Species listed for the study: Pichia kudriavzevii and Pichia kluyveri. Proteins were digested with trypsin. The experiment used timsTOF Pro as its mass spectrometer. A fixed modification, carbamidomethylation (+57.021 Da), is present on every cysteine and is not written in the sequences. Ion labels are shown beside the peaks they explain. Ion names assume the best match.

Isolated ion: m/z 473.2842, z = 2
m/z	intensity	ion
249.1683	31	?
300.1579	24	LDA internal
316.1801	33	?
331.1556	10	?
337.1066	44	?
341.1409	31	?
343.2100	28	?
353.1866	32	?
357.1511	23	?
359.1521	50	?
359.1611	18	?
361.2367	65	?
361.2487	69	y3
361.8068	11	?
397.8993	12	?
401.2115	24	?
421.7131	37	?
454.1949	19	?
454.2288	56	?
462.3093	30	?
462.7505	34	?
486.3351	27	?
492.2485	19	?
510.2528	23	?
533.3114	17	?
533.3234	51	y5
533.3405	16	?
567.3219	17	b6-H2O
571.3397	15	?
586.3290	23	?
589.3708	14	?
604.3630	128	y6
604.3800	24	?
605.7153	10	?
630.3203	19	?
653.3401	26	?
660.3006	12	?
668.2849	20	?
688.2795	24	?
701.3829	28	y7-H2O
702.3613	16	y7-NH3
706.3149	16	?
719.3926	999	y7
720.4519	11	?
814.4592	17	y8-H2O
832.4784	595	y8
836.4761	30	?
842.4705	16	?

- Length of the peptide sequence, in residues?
  It contains 9 residues.

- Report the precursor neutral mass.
  Neutral mass = 2 × (m/z − 1.00728) = 944.554 Da.

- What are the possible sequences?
  ILDAATITK
Match probability: 0.99